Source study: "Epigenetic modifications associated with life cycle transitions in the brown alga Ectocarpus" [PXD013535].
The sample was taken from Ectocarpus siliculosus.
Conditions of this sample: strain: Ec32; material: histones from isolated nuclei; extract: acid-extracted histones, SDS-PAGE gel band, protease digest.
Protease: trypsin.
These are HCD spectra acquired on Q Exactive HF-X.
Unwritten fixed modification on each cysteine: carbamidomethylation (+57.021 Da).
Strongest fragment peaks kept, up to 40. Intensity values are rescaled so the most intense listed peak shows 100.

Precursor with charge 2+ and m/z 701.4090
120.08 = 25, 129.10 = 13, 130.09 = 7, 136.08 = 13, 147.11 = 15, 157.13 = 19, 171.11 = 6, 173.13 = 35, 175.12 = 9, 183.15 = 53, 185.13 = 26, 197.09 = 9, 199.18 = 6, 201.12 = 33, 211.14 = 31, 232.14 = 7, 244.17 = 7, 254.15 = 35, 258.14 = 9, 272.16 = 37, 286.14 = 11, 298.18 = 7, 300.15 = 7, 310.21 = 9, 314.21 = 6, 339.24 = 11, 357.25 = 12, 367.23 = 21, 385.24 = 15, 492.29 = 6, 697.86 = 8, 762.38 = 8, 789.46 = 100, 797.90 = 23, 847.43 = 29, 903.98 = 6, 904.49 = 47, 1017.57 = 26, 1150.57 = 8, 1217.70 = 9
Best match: LASLIDPSLFIGR
Estimated confidence: very high
PTMs: none
Theoretical neutral mass: 1400.8028 Da
Intensity explained: 64%
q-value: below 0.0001
Source protein: Adenylosuccinate lyase (Adsl, D8LG38)
Location: 451-463
Species: Ectocarpus siliculosus
Stretches of unproven order: L1-A2, P7-L9, F10-I11
Ion assignments: Imm-F at 120.08, a(2) at 157.13, internal-IG at 171.11, internal-SL-CO at 173.13, y(1) at 175.12, b(2) at 185.13, internal-SL at 201.12, y(2) at 232.14, a(3) at 244.17, b(3)-H2O at 254.15, b(3) at 272.16, internal-PSL at 298.18, internal-SLI at 314.21, a(4) at 357.25, b(4)-H2O at 367.23, b(4) at 385.24, y(4) at 492.29, y(7) at 789.46, y(8) at 904.49, y(9) at 1017.57, y(11) at 1217.70